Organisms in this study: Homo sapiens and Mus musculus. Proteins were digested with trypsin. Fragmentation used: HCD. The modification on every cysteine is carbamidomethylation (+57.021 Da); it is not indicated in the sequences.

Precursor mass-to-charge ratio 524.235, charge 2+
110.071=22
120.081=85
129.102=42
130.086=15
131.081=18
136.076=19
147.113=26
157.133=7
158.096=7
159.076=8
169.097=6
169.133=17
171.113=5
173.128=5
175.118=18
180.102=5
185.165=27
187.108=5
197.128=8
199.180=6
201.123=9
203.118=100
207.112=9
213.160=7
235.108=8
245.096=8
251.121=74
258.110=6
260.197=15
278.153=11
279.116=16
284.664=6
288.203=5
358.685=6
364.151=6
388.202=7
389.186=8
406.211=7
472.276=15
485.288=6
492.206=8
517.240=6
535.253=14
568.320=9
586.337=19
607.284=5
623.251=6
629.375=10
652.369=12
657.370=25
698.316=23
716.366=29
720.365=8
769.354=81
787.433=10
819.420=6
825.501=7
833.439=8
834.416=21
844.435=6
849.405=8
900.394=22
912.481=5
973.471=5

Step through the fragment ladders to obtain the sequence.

Precursor m/z 524.235, charge 2+, neutral mass 1046.455 Da.

y ladder, starting at 19.018 for water plus a proton, read from the C-terminus:
y1 147.113: +128.095 = K
y2 278.153: +131.040 = M
y3 406.211: +128.058 = Q
y4 535.253: +129.042 = E
y5 698.316: +163.063 = Y
y6 769.354: +71.038 = A
y7 900.394: +131.040 = M
MH+ minus the last y ion: 147.07 = F

The peptide assignment is FMAYEQMK, for which the calculated mass is 1046.457 Da.

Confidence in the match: 99%
Ion assignments:
- 147.11: y1
- 278.15: y2
- 406.21: y3
- 535.25: y4
- 698.32: y5
- 769.35: y6
- 900.39: y7
- 279.12: b2
- 129.10: y1-H2O
- 130.09: y1-NH3
- 388.20: y3-H2O
- 389.19: y3-NH3
- 517.24: y4-H2O
- 251.12: a2
- 364.15: internal AYE
- 492.21: internal AYEQ
- 120.08: immonium F
- 136.08: immonium Y